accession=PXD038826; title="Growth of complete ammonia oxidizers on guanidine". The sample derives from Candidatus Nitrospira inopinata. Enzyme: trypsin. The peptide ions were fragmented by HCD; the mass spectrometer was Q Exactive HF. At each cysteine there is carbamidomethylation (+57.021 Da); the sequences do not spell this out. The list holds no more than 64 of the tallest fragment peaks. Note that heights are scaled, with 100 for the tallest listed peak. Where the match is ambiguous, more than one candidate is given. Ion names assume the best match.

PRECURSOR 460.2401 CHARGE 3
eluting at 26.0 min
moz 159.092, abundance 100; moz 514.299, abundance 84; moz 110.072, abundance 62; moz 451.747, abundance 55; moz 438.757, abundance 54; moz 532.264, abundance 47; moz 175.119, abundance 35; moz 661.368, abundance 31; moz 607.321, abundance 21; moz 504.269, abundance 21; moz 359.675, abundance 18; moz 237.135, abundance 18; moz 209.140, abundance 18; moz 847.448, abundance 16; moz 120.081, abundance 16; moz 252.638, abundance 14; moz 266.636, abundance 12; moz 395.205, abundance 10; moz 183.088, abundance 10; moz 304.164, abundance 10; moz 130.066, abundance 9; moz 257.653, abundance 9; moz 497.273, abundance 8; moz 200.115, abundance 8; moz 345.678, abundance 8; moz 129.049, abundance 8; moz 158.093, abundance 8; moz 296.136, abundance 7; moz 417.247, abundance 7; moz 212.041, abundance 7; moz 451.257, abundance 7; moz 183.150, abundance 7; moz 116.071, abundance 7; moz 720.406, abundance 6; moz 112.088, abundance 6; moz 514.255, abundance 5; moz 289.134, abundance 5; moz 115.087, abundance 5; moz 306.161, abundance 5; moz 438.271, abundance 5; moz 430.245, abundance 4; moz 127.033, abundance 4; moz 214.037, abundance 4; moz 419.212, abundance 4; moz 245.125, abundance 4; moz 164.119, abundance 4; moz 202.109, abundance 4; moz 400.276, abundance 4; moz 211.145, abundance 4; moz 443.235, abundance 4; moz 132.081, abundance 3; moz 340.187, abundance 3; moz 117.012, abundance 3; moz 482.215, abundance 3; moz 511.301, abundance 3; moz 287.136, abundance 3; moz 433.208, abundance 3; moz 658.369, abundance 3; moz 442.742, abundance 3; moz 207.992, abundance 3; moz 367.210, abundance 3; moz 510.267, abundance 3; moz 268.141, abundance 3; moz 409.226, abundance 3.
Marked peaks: 110.072 [immonium H]; 112.088 [immonium R-17]; 120.081 [immonium F]; 158.093 [y1-17]; 159.092 [immonium W]; 175.119 [y1]; 183.150 [internal PL-28]; 209.140 [a2]; 211.145 [internal PL]; 237.135 [b2]; 257.653 [y4^2+]; 266.636 [b5^2+]; 287.136 [y2-17]; 296.136 [internal TGH]; 304.164 [y2]; 340.187 [internal PLE]; 359.675 [b6^2+]; 367.210 [a4]; 395.205 [b4]; 417.247 [y3]; 433.208 [b7^2+]; 482.215 [internal TGHW]; 497.273 [y4-17]; 504.269 [a5]; 514.255 [b5-18]; 514.299 [y4]; 532.264 [b5]; 661.368 [y5]; 847.448 [y6]
Peptide call: HVTGHWFPLER
Probability correct: 99%
Calculated mass: 1377.6942 Da
Precursor mass error: +3.1 ppm
Bond coverage: 8 of 10
Taxon: Candidatus Nitrospira
Cleavage: one end was not made by the enzyme
Stretches of unproven order: H1-V2, T3-G4